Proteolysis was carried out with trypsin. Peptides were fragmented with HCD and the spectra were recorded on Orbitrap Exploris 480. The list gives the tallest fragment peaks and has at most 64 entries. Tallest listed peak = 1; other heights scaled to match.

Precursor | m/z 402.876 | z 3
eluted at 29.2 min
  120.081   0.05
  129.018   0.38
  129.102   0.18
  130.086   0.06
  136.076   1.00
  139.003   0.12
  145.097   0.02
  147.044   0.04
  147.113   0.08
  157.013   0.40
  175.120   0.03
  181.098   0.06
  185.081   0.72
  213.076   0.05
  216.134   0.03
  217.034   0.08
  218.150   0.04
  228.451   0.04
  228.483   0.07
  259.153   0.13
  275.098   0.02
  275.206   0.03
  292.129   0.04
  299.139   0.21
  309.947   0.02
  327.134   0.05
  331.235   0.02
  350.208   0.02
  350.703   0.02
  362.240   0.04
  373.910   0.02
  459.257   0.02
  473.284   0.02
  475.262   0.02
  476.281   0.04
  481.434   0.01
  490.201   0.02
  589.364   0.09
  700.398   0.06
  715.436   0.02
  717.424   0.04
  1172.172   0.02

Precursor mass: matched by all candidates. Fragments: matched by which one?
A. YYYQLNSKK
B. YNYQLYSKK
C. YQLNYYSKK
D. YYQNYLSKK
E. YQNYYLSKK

Best fit: A
The matched b and y ions number 8 for A, 3 for B, 4 for C, 4 for D and 4 for E.

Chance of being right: 99%
Matched peaks:
m/z 147.113: y1
m/z 275.206: y2
m/z 362.240: y3
m/z 476.281: y4
m/z 589.364: y5
m/z 717.424: y6
m/z 327.134: b2
m/z 490.201: b3
m/z 129.102: y1-18
m/z 130.086: y1-17
m/z 459.257: y4-17
m/z 700.398: y6-17
m/z 350.208: y6-18^2+
m/z 350.703: y6-17^2+
m/z 299.139: a2
m/z 136.076: immonium Y